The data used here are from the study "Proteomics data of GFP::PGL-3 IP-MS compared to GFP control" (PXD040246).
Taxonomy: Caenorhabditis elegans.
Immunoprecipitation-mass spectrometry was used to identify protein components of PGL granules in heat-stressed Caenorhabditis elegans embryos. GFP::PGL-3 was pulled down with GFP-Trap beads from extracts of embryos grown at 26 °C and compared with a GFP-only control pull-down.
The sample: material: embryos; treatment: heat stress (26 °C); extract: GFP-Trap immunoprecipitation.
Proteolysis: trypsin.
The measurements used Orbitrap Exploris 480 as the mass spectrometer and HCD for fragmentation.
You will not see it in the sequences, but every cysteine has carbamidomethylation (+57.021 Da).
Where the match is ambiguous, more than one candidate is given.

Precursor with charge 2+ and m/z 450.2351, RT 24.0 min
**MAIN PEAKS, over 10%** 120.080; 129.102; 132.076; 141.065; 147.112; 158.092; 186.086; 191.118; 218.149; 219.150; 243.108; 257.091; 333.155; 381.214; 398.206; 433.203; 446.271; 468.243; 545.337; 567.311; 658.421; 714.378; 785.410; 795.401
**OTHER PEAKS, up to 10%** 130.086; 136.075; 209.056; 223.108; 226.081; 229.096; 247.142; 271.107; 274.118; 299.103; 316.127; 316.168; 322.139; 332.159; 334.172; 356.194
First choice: NAFVSYAK
P(correct): 99%
Modifications: none
Elemental formula: C42H62N10O12
Theoretical neutral mass: 898.4549 Da
Matched intensity: 66%
Bond coverage: 7 of 7
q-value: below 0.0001
Source protein: E3 ubiquitin-protein ligase bre-1 (rfp-1, P34537)
Residues: 147-154
Stretches of unproven order: none
Peak identities:
- Imm-F, 120.08
- y1-H2O, 129.10
- y1-NH3, 130.09
- Imm-Y, 136.08
- y1, 147.11
- a2, 158.09
- b2, 186.09
- y2, 218.15
- int. FV-CO, 219.15
- int. FV, 247.14
- b3-NH3, 316.13
- int. SYA, 322.14
- b3, 333.16
- int. FVS, 334.17
- y3, 381.21
- y4, 468.24
- y5, 567.31
- y6, 714.38
- y7, 785.41